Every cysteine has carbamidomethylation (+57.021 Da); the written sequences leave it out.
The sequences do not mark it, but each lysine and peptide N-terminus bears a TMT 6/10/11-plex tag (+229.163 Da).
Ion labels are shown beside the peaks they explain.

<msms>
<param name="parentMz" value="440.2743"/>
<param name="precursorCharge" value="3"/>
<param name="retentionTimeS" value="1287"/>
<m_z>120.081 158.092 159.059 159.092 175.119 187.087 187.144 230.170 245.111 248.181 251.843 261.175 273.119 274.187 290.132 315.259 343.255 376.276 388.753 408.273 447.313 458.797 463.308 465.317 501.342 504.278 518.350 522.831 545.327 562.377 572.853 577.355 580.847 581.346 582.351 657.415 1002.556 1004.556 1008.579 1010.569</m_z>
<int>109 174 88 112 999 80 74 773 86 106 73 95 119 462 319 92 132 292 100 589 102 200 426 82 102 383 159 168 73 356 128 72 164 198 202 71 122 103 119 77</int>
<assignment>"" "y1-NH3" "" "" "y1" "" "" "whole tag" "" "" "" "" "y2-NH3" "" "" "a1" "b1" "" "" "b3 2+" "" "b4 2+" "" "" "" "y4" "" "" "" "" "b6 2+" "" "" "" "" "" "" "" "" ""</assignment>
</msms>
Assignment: LKDTLDR
Confidence: 0.95
Intensity explained: 44%
Bonds covered: 4 of 6
Protein match: Phosphodiesterase (Pde8a, Q76KC6)
Residues: 570-576
Protein's organism: Rattus norvegicus

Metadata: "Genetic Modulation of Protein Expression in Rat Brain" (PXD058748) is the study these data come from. Sample: Rattus norvegicus. Cleavage enzyme: trypsin. Instrument: Orbitrap Fusion (fragmentation by HCD).